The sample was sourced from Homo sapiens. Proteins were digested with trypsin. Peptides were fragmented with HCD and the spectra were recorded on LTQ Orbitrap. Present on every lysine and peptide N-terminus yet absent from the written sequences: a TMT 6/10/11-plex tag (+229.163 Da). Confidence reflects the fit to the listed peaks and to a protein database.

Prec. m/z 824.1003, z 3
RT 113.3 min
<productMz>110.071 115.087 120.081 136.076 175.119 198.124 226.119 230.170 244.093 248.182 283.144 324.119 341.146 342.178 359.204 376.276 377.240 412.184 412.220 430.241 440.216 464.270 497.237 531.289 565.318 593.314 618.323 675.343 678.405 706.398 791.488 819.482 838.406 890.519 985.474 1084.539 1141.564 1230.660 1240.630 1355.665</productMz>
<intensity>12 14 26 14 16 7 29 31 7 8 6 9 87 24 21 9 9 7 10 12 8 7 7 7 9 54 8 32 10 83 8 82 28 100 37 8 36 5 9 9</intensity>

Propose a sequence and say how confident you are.
1) FSELLAPQDVGVFYGSTAPSR | secure, 99%

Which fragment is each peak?
F immonium 120.081; Y immonium 136.076; y1 175.119; int. PQ-CO 198.124; int. PQ 226.119; intact tag 230.170; int. QD 244.093; int. PQD 341.146; y3-NH3 342.178; y3 359.204; b1 377.240; int. APQD 412.184; y4 430.241; int. PQDV 440.216; b2 464.270; int. PQDVG 497.237; y5 531.289; a3 565.318; b3 593.314; y6 618.323; y7 675.343; a4 678.405; b4 706.398; a5 791.488; b5 819.482; y8 838.406; b6 890.519; y9 985.474; y10 1084.539; y11 1141.564; b9 1230.660; y12 1240.630; y13 1355.665

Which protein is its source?
Period circadian protein homolog 1 (PER1, O15534), residues 254 to 274.

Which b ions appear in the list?
b1, b2, b3, b4, b5, b6 and b9.

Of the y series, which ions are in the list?
y1, y3, y4, y5, y6, y7, y8, y9, y10, y11, y12 and y13.